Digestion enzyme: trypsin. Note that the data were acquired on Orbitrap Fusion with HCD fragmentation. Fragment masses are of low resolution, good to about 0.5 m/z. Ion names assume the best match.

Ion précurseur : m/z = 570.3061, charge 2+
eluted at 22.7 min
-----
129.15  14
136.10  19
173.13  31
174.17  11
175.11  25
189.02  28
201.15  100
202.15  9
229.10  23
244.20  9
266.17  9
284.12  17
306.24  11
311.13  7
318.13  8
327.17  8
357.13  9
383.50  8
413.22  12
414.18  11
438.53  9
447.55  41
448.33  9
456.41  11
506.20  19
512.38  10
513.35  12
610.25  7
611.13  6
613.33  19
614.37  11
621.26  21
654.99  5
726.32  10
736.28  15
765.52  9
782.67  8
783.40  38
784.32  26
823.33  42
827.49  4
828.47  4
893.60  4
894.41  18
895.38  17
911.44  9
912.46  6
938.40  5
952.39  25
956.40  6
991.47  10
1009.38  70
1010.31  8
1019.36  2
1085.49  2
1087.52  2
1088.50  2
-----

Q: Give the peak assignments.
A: 284.12 is y(2), 413.22 is y(3), 512.38 is y(4), 613.33 is y(5), 726.32 is y(6), 783.40 is y(7), 911.44 is y(8), 456.41 is y(8)^2, 229.10 is b(2), 357.13 is b(3), 414.18 is b(4), 129.15 is y(1)-H2O, 266.17 is y(2)-H2O, 893.60 is y(8)-H2O, 610.25 is b(6)-H2O, 201.15 is a(2), 912.46 is y(8) isotope

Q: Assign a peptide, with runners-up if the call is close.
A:
#1 DLQGLTVEHK (prob. 99%)